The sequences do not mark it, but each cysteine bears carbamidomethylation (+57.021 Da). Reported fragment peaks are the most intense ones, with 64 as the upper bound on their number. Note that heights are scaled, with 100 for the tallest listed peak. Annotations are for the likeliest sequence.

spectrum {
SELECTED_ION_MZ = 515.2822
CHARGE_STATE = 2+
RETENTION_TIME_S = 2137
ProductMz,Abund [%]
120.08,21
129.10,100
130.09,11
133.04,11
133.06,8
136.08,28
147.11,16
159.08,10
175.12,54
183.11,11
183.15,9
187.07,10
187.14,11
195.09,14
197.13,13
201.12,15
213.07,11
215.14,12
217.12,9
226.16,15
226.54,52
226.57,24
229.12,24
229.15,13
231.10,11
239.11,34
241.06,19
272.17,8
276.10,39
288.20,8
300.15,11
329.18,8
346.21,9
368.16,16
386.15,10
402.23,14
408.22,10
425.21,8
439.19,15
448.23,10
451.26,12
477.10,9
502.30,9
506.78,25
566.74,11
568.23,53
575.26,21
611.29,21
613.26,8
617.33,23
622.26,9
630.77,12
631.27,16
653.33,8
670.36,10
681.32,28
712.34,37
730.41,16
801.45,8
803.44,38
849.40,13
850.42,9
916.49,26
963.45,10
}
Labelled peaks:
mz,ion
129.10,y1-H2O
130.09,y1-NH3
147.11,y1
201.12,a2
229.12,b2
300.15,b3
329.18,y3-NH3
346.21,y3
502.30,y5
617.33,y6
730.41,y7
801.45,y8
916.49,y9
Assignment: LN[Deamidated]AIDGVQAK [98%]
Mods: deamidation on N2
Chemical formula: C44H76N12O16
Monoisotopic mass: 1028.5502 Da
Precursor mass error: -0.4 ppm
Cleavages seen: 7 of 9
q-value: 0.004
Protein: Iron-only hydrogenase system regulator (CBS1_09575, A0ABX5QU34)
Organism: Fervidobacterium changbaicum
Measured neutral mass: 1028.550 Da
Order not shown by the fragments: G6-V7, Q8-A9

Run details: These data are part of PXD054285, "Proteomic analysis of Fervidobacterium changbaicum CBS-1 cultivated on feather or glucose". Species of origin: Fervidobacterium changbaicum. Conditions of this sample: strain: CBS-1; genome: CP026721. The peptides come from proteins digested with trypsin. Instrument used: Orbitrap Exploris 480.